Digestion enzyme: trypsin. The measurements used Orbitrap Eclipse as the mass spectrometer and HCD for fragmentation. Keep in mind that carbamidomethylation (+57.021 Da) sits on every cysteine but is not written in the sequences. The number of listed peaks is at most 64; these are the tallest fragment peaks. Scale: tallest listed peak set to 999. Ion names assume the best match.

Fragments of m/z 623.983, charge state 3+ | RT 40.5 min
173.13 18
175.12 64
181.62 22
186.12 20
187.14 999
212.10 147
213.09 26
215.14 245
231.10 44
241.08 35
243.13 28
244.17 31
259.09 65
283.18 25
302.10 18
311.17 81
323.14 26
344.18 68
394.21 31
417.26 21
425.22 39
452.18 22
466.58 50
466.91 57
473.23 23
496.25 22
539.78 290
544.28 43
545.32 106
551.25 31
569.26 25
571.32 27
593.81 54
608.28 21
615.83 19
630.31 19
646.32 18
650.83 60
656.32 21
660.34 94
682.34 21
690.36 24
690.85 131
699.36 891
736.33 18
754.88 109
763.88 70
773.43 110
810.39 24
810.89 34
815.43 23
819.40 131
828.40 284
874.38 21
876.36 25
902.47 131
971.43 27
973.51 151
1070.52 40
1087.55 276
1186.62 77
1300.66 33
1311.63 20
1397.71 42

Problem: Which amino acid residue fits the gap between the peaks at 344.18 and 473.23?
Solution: Delta = 129.05; match: glutamate (E) (residue mass 129.04).

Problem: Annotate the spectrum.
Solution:
ion	m/z
y1	175.12
y3	417.26
y4	545.32
y5	660.34
y6	773.43
y7	902.47
y8	973.51
y9	1087.55
y9^2	544.28
y10	1186.62
y10^2	593.81
y11	1300.66
y11^2	650.83
y12	1397.71
y12^2	699.36
y13^2	763.88
y14^2	828.40
b2	215.14
b3	344.18
b4	473.23
y9-NH3	1070.52
y12-H2O^2	690.36
y12-NH3^2	690.85
y13-H2O^2	754.88
y14-H2O^2	819.40
a2	187.14
int(PN)	212.10
int(EE-CO)	231.10
int(EE-H2O)	241.08
int(IE)	243.13
int(EE)	259.09
int(PNV)	311.17
int(PNVN)	425.22
int(PNVNA)	496.25

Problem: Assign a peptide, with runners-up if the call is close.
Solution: TIEEPNVNAEIDQNKR (99%)

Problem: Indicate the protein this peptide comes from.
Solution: Telomere-associated protein RIF1 (Rif1, A0A9J7G6T6), residues 1473 to 1488; number of other genes with the same peptide: 3.